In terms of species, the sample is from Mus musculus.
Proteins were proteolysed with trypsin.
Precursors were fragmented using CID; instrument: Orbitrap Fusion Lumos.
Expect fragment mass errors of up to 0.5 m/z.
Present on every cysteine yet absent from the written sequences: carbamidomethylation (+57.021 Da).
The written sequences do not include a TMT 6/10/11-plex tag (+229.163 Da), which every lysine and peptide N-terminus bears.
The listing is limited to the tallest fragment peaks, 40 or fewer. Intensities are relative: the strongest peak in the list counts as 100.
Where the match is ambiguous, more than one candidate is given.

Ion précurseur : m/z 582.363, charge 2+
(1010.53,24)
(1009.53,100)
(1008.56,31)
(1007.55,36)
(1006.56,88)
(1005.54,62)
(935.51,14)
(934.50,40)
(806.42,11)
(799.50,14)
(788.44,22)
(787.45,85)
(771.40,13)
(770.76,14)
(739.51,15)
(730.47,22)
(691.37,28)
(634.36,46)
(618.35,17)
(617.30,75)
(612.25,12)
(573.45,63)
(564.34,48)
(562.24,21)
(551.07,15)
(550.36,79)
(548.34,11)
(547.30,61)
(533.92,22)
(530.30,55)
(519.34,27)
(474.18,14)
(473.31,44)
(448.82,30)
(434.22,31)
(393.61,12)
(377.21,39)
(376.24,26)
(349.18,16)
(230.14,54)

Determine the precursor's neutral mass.
Take the m/z, subtract 1.00728, multiply what remains by 2, and you get 1162.711 Da.

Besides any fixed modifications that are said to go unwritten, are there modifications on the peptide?
Nope.

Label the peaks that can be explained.
349.18 (a1) | 376.24 (y1) | 377.21 (b1) | 434.22 (b2) | 473.31 (y2) | 474.18 (y2 iso1) | 519.34 (a3) | 530.30 (y3) | 547.30 (b3) | 548.34 (b3 iso1) | 573.45 (precursor-H2O++) | 617.30 (y4) | 618.35 (y4 iso1) | 634.36 (b4) | 691.37 (b5) | 730.47 (y5) | 787.45 (y6) | 788.44 (b6)

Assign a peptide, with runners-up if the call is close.
FGLSGPK, confident

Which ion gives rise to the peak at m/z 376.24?
m/z 376.24 is assigned as y1, that is, the last residue (K), charge 1+.

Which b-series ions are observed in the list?
b1, b2, b3, b4, b5 and b6.

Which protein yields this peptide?
Periaxin (Prx, O55103), residues 884 to 890.

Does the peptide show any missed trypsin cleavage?
Missed sites: 0.